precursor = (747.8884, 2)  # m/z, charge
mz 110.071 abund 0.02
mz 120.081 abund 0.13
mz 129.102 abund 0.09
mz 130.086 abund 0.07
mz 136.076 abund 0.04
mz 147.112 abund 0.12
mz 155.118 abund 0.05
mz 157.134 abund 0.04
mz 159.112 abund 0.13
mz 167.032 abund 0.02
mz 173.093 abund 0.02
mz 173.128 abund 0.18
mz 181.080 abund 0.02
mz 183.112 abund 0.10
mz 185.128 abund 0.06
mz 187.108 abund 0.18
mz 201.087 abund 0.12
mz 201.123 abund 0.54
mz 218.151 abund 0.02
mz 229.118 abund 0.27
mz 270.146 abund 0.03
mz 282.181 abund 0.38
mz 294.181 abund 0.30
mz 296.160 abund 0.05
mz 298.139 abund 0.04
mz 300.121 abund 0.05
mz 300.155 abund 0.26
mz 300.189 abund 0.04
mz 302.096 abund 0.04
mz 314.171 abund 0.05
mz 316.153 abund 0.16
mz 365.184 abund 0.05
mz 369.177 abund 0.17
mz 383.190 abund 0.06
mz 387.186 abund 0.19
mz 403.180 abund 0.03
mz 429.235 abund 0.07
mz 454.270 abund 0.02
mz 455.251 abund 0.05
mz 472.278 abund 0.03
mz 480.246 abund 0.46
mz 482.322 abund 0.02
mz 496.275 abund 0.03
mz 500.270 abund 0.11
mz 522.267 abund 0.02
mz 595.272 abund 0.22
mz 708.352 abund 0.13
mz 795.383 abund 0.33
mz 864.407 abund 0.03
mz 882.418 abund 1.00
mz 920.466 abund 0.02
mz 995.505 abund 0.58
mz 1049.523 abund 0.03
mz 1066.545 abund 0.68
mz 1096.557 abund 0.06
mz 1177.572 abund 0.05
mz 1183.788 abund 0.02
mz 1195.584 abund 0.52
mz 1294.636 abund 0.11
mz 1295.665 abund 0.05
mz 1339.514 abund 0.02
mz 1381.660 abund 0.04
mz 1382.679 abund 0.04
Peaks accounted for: imm. F (120.08) | y1-H2O (129.10) | y1-NH3 (130.09) | y1 (147.11) | internal AL-CO (157.13) | internal SV-CO (159.11) | internal EA-CO (173.09) | a2 (173.13) | b2-H2O (183.11) | internal AL (185.13) | internal SV (187.11) | internal EA (201.09) | b2 (201.12) | internal VE (229.12) | b3-H2O (282.18) | y2 (294.18) | internal EAL-H2O (296.16) | internal VEA (300.16) | b3 (300.19) | internal DGE (302.10) | internal EAL (314.17) | internal SVEA (387.19) | internal SSLD (403.18) | b4 (429.24) | a5 (472.28) | y4 (480.25) | b5 (500.27) | y5 (595.27) | y6 (708.35) | y7 (795.38) | y8-H2O (864.41) | y8 (882.42) | y9 (995.51) | y10-NH3 (1049.52) | y10 (1066.55) | y11-H2O (1177.57) | y11 (1195.58) | y12 (1294.64)
Candidate peptides:
- LSVEALSSLDGEFK (confident)
Chemical formula: C66H107N15O24
Error: +0.6 ppm
Cleavages seen: 11 of 13
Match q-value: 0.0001
Protein: creatine kinase (ckma, A2BHA3)
Location: 157-170
Organism: Danio rerio
Observed mass: 1493.762 Da

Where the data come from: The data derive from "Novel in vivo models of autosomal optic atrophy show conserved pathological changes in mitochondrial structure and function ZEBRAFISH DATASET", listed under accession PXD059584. Source species: Danio rerio. The sample: material: larval heads. The proteins were cleaved with trypsin. Mass spectrometer used: Q Exactive. Note that fragments of known charge are reported as if singly charged.